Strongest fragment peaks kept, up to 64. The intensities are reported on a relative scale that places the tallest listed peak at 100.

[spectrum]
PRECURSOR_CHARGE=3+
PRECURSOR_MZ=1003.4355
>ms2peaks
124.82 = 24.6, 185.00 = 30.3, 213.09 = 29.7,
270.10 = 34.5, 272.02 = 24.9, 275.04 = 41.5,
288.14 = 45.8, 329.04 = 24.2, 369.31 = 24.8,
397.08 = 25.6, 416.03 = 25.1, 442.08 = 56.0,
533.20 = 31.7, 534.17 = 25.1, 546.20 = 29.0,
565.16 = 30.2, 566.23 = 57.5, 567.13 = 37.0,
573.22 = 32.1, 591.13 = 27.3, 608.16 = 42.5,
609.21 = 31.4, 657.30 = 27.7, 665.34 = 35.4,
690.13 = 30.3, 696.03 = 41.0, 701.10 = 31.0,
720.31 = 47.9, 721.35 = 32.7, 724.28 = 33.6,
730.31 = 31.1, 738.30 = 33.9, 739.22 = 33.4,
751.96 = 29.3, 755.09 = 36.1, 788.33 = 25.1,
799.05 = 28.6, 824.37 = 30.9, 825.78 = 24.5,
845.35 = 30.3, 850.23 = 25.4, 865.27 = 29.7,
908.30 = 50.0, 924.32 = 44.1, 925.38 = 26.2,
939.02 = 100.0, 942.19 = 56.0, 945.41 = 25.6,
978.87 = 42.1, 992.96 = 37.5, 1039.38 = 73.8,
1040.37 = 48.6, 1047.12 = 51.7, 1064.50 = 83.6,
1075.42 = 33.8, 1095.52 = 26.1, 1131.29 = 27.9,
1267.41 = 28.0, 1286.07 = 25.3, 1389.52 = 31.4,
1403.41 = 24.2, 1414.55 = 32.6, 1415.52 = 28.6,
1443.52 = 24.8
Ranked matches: {"GMEDGIDEGM(ox)SAVTGQFDIDWGDYQKK": "possible", "GM(ox)EDGIDEGMSAVTGQFDIDWGDYQKK": "unlikely"}
The peaks do not settle the modification site.
Source protein: Ferredoxin--NADP reductase (Tery_3658, Q10YF4)
Protein's organism: Trichodesmium erythraeum
Peak labels, taking the likeliest candidate:
275.04	y2
566.23	y4
738.30	y6
924.32	y7
1039.38	y8
1267.41	y10
1414.55	y11
416.03	b4-NH3
925.38	y7 iso1
1040.37	y8 iso1
1415.52	y11 iso1

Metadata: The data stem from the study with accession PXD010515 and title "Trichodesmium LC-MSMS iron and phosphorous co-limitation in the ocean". The biological material was derived from Trichodesmium erythraeum IMS101. Recorded for this sample: strain: IMS101. Proteins were cut into peptides with trypsin. The data come from Orbitrap Fusion. Fragment m/z values are accurate only to about 0.5.